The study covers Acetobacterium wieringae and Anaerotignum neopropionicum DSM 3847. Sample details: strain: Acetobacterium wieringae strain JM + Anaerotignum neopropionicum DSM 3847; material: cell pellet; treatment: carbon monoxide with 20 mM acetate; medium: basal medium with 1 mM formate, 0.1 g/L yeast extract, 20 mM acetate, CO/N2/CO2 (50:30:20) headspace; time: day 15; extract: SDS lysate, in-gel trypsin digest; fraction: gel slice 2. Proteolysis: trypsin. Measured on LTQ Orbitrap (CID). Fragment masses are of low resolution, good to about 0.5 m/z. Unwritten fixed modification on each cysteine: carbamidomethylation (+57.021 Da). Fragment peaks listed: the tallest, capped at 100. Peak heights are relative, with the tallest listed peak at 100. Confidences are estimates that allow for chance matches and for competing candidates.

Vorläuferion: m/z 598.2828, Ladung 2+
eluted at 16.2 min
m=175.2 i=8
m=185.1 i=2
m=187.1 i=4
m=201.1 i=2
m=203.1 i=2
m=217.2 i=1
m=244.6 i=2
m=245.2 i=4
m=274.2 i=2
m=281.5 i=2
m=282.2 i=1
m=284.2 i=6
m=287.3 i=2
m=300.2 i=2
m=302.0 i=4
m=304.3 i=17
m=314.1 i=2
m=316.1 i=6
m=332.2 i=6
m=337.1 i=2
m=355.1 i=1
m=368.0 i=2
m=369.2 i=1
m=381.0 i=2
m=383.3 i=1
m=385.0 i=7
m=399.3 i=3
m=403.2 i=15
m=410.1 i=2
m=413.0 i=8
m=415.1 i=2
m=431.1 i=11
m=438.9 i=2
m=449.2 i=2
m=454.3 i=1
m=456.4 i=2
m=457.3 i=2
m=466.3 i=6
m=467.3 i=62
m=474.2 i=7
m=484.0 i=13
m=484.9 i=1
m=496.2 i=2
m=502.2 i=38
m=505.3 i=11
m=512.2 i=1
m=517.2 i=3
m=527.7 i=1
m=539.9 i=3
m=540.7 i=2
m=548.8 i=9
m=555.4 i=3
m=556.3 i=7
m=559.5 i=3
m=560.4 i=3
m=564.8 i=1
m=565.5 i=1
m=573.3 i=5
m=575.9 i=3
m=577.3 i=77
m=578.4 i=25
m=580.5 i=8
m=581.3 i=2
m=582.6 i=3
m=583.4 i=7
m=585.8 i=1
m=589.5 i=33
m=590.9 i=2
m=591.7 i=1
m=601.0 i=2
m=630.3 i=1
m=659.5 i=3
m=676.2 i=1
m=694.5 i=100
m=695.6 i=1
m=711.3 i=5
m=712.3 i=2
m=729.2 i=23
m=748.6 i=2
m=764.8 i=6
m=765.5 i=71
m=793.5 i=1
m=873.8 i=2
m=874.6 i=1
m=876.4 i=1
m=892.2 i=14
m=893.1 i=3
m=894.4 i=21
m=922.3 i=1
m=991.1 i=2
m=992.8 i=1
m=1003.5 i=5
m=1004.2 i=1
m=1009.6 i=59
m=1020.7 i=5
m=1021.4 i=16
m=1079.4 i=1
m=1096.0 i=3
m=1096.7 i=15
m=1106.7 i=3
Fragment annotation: y5 at 694.5 | y4-H2O at 577.3 | y6 at 765.5 | y3 at 467.3 | y8 at 1009.6 | b5 at 502.2 | p-H2O++ at 589.5 | b7 at 729.2 | y7 at 894.4 | y2 at 304.3 | b9 at 1021.4 | y9 at 1096.7 | a4 at 403.2 | y8++ at 505.3 | b4 at 431.1 | y9++ at 548.8 | b4-H2O at 413.0 | y1 at 175.2 | b6-H2O at 583.4 | b3-H2O at 284.2 | b7-H2O at 711.3 | b9-H2O at 1003.5 | b2 at 187.1 | y2-NH3 at 287.3 | y5 isotope at 695.6
Candidate peptides: {"VSDEAVQYER": "secure, 99%"}
Molecular formula: C50H78N14O20 | Calculated mass: 1194.5517 Da | Precursor error: -0.5 ppm | Share of listed intensity explained: 72% | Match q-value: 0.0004 | Source protein: 2,3-diketo-L-gulonate-binding periplasmic protein YiaO (yiaO_1, A0A136WHI4) | Protein positions: 294-303 | Protein's organism: Anaerotignum neopropionicum | Measured neutral mass: 1194.551 Da